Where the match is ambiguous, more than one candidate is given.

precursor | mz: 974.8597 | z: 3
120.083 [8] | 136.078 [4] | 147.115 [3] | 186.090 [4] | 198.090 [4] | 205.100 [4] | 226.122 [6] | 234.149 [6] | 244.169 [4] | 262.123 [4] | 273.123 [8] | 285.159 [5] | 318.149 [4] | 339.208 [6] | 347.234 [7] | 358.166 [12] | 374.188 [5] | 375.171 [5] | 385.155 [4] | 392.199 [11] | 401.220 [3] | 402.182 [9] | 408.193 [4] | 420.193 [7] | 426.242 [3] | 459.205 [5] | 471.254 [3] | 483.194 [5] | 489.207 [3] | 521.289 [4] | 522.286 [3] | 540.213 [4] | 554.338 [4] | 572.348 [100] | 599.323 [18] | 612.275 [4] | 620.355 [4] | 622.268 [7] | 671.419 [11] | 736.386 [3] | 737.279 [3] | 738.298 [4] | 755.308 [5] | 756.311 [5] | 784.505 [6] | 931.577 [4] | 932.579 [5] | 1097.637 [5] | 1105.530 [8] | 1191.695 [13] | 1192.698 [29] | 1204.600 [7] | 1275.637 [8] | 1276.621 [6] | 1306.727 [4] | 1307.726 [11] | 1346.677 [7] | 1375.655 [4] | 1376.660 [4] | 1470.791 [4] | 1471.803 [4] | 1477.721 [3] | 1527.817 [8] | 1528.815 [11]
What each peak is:
ion	m/z
y1 +K	147.115
y2 +P	244.169
y11	1097.637
b2 +[+43.0058]-AA	186.090
b3 +V	285.159
imm. F	120.083
imm. Y	136.078
Plausible peptides:
1. [+43.0058]-AAVLNDLHFESLHYTAPGTDLTVGLPK | outside chance

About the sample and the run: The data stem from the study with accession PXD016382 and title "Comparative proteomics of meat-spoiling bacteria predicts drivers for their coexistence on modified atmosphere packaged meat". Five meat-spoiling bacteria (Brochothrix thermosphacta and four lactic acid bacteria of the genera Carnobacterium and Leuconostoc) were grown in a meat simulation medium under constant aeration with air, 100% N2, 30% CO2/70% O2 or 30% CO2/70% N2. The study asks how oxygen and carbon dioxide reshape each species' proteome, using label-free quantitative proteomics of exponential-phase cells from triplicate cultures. The sample: material: bacterial cells; medium: meat simulation medium; time: exponential growth phase. Protein digestion was performed with trypsin. These are HCD spectra acquired on Q Exactive HF-X.